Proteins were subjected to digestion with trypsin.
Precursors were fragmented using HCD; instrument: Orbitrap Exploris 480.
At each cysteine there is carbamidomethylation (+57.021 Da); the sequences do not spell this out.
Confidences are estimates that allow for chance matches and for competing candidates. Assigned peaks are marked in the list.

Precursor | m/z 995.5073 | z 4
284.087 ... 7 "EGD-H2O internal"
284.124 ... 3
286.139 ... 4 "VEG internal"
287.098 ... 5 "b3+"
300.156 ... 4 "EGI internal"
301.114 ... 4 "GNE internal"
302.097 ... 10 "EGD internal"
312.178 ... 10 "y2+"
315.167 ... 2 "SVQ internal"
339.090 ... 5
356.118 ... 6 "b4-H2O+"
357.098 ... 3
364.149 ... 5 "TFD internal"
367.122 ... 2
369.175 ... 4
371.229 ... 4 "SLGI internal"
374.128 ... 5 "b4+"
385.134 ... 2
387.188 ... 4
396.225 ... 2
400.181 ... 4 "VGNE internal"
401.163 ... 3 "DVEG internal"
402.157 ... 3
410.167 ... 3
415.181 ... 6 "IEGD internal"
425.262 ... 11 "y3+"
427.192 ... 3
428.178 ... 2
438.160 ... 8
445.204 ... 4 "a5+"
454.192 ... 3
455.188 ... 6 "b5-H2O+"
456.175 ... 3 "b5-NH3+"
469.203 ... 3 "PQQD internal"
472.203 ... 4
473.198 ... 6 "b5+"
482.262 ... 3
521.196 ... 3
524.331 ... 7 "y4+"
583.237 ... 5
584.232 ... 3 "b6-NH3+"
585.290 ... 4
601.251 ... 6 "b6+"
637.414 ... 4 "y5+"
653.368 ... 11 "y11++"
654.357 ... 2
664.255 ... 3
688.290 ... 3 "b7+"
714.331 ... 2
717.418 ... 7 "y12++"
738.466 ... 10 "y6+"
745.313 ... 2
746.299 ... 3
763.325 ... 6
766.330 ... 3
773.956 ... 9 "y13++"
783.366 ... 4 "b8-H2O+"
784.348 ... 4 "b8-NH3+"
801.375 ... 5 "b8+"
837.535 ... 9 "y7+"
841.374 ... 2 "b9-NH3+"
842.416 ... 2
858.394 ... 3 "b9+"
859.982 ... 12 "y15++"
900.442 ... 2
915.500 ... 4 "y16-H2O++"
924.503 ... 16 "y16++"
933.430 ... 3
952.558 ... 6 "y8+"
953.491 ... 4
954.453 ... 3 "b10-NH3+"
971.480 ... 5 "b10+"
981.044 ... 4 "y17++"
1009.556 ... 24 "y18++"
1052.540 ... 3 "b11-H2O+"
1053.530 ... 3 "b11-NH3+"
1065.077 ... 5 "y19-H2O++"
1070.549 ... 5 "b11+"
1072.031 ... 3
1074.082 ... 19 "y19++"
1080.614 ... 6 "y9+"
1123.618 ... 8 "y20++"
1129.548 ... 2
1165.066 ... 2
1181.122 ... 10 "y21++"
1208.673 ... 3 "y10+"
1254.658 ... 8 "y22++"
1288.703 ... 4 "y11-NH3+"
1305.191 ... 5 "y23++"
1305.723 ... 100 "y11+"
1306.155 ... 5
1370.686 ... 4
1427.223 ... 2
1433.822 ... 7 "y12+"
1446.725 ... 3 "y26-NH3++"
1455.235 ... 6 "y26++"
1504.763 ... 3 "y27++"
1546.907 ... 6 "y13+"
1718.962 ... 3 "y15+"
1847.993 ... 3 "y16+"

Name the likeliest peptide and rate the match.
GNDSVQSLGIVGNETFDVEGIEGDLKPQQDVTLVIHR
Certainty: 0.99

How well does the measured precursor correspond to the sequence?
theoretical_mz=995.5065; error=+0.8 ppm.

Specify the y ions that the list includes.
y2, y3, y4, y5, y6, y7, y8, y9, y10, y11, y12, y13, y15, y16, y17, y18, y19, y20, y21, y22, y23, y26 and y27.